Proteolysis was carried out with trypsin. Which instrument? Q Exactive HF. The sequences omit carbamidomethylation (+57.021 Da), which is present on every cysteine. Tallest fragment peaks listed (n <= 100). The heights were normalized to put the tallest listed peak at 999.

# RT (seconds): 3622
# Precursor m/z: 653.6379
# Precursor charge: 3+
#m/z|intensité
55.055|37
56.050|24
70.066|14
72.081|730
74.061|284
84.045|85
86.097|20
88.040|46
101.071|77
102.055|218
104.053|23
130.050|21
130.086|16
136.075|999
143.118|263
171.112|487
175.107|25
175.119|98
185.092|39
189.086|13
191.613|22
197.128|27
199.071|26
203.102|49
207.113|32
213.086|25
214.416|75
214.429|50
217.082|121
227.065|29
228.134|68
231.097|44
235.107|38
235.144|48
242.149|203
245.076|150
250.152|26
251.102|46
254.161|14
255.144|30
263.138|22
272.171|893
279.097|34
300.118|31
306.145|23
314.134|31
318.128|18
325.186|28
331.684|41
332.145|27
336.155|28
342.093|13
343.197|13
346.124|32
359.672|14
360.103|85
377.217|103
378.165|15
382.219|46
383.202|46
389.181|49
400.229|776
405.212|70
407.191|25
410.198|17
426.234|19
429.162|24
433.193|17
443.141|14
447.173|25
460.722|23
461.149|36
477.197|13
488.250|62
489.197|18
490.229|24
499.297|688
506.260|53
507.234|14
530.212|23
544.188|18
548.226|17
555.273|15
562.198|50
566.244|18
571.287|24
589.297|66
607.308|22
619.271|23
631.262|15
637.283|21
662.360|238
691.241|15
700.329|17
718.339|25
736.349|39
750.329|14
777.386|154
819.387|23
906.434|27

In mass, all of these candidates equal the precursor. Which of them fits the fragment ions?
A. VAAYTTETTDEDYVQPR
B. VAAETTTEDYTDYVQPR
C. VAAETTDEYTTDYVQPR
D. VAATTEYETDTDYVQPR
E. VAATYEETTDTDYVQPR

A, i.e. VAAYTTETTDEDYVQPR. Matches among the b and y ions: 15 for A, 10 for B, 10 for C, 12 for D and 12 for E.

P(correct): 99%
Peak identities:
mz,ion
136.075,immonium Y
272.171,y2
400.229,y3
72.081,immonium V
499.297,y4
171.112,b2
74.061,immonium T
143.118,a2
662.360,y5
102.055,immonium E
242.149,b3
777.386,y6
245.076,internal DE
217.082,internal TD
377.217,a4
175.119,y1
360.103,internal DED
84.045,immonium E-H2O
101.071,immonium Q
405.212,b4
228.134,internal VQ
589.297,b6-H2O
488.250,b5-H2O
506.260,b5
203.102,internal TT
235.144,internal YV-CO
251.102,internal DY-CO
88.040,immonium D
382.219,y3-H2O
383.202,y3-NH3
231.097,internal TE
331.684,y5++
185.092,internal TT-H2O
736.349,b7
235.107,internal AY
461.149,internal TDED
279.097,internal DY
346.124,internal TDE
207.113,internal AY-CO
314.134,internal TTE-H2O
300.118,internal TTD-H2O
255.144,y2-NH3
227.065,internal DE-H2O
325.186,internal VQP
336.155,internal AYT
906.434,y7
332.145,internal TTE
250.152,y4++
199.071,internal TD-H2O
175.107,internal TT-CO
407.191,internal AAYT
447.173,internal ETTD
718.339,b7-H2O
213.086,internal TE-H2O
306.145,internal AAY
819.387,b8-H2O
607.308,b6
263.138,internal YV
318.128,internal TTD
433.193,internal TTET
378.165,internal DYV
70.066,immonium P
254.161,y2-H2O
189.086,internal TD-CO
342.093,internal DED-H2O